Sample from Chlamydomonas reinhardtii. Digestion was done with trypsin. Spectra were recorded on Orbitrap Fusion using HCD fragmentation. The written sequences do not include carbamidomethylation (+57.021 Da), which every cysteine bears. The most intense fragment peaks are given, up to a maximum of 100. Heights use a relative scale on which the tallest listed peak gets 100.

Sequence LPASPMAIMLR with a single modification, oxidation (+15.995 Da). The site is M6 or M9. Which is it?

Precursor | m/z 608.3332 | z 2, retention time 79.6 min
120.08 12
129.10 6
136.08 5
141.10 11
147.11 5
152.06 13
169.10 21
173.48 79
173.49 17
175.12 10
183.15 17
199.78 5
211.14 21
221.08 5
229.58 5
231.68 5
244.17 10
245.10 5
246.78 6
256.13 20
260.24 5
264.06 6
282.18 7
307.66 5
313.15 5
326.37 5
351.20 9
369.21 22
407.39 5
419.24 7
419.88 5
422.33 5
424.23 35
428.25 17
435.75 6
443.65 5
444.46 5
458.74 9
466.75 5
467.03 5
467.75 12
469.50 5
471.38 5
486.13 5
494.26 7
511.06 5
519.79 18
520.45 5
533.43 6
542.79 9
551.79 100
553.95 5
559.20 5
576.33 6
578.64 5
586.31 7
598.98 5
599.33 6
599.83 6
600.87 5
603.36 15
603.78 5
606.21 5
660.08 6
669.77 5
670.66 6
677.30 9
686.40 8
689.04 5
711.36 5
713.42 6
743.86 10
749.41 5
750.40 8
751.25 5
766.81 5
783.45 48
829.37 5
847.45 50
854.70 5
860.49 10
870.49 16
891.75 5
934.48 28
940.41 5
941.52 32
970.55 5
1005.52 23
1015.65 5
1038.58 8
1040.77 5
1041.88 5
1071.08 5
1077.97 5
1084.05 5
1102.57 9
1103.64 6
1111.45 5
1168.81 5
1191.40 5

The site is M6, and the peptide is written LPASPM[+15.9949]AIMLR. Ion evidence (y(3)+ at 419.24 and y(5)+ at 603.36) fits M6, not M9.

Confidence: firm
Assignments:
175.12	y(1)+
183.15	a(2)+
211.14	b(2)+
256.13	int. PAS
282.18	b(3)+
351.20	b(4)-H2O+
369.21	b(4)+
419.24	y(3)+
424.23	y(7)++
435.75	y(8)-CH4SO++
458.74	y(8)-H2O++
467.75	y(8)++
494.26	y(9)-H2O++
519.79	y(10)-CH4SO++
542.79	y(10)-H2O++
551.79	y(10)++
576.33	p-CH4SO++
599.33	p-H2O++
599.83	p-H2O++ iso1
603.36	y(5)+
686.40	y(6)-CH4SO+
750.40	y(6)+
783.45	y(7)-CH4SO+
847.45	y(7)+
870.49	y(8)-CH4SO+
934.48	y(8)+
941.52	y(9)-CH4SO+
1005.52	y(9)+
1038.58	y(10)-CH4SO+
1102.57	y(10)+